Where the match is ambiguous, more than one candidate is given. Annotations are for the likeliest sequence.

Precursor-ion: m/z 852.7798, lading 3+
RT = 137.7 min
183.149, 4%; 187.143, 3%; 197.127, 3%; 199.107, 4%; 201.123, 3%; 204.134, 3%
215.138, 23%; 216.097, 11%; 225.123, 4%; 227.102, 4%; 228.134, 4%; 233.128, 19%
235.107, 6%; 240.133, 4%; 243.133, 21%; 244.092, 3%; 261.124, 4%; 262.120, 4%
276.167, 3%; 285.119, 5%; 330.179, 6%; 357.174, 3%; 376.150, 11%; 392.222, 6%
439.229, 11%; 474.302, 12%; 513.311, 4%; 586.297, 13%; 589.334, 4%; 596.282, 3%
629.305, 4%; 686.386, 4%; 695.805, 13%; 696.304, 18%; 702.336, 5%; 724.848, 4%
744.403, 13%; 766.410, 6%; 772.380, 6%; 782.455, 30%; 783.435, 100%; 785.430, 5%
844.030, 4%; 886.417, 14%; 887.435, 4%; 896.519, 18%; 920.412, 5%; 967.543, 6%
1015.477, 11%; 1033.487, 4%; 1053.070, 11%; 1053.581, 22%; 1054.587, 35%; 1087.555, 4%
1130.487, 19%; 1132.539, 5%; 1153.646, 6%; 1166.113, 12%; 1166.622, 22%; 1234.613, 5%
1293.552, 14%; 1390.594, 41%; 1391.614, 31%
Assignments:
| m/z | ion |
|---|---|
| 474.302 | y4 |
| 589.334 | y5 +N[Deamidated] |
| 686.386 | y6 +P |
| 783.435 | y7 +P |
| 392.222 | y7 2+ |
| 896.519 | y8 +L |
| 967.543 | y9 +A |
| 1054.587 | y10 +S |
| 1153.646 | y11 +V |
| 235.107 | b2 +FS |
| 702.336 | b13 2+ |
| 887.435 | b17 2+ |
| 766.410 | y7-NH3 |
| 330.179 | b3-H2O |
| 886.417 | b7-H2O |
| 629.305 | b12-H2O 2+ |
| 1033.487 | b20-NH3 2+ |
| 228.134 | GGL internal |
Match: FSLYQHQGGLGSQVSALPPN[Deamidated]SLVR
Probability correct: 0.90
Formula: C114H178N32O35 | Calculated mass: 2555.3132 Da | Precursor error: +1.7 ppm | Matched intensity: 34% | Bond coverage: 9 of 23 | Neutral mass: 2555.318 Da | Residues the ladder does not order: F1-S2, L3-Q13, S21-R24

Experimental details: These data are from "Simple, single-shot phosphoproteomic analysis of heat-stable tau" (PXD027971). Species in the dataset: Macaca mulatta and Rattus norvegicus. The study develops an antibody-free, single-shot LC-MS/MS method to profile phosphorylation across the whole heat-stable tau protein, first in young versus aged rat frontal cortex and then in rhesus macaque prefrontal cortex. Macaques of different ages, young (<18 years) and aged (>18 years), including an aged animal with known low tau phosphorylation, were analysed. Each sample was run as total lysate and after TiO2 phosphopeptide enrichment, using either DTT or TCEP reduction. Heat-stable (boiled, high salt, beta-mercaptoethanol) brain lysate; DTT or TCEP reduction, iodoacetamide alkylation, trypsin digestion, C18 desalting; total or TiO2-enriched phosphopeptides; nanoAcquity C18 140 min gradient, Q Exactive Plus, top-20 DDA HCD. Recorded for this sample: material: dorsolateral prefrontal cortex; time: 15.5 years of age; age group: young; extract: heat-stable fraction, total lysate (unenriched). The protein sample was treated with trypsin for digestion.